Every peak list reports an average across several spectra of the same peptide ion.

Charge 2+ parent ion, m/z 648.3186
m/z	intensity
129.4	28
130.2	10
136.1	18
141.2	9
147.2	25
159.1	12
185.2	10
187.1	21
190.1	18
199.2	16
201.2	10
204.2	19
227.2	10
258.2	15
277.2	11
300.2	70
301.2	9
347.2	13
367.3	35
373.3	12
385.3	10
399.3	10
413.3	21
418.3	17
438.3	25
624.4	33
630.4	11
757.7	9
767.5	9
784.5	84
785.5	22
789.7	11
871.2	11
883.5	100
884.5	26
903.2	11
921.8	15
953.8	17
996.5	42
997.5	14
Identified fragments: 147.2 (y1); 204.2 (y2); 367.3 (y3); 438.3 (y4); 624.4 (y6); 784.5 (y7); 883.5 (y8); 996.5 (y9); 187.1 (b2); 300.2 (b3); 413.3 (b4); 159.1 (a2); 385.3 (a4); 136.1 (immonium Y); 785.5 (y7 isotope); 884.5 (y8 isotope); 997.5 (y9 isotope)
Best match: ADIIVC(cam)GEAYGK (prob. 99%)
Chemical formula: C56H90N14O19S; Bond coverage: 9 of 11

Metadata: The material is from Zea mays. The data were collected using HCD fragmentation. Low-resolution MS/MS; allow 0.5 m/z on fragment masses.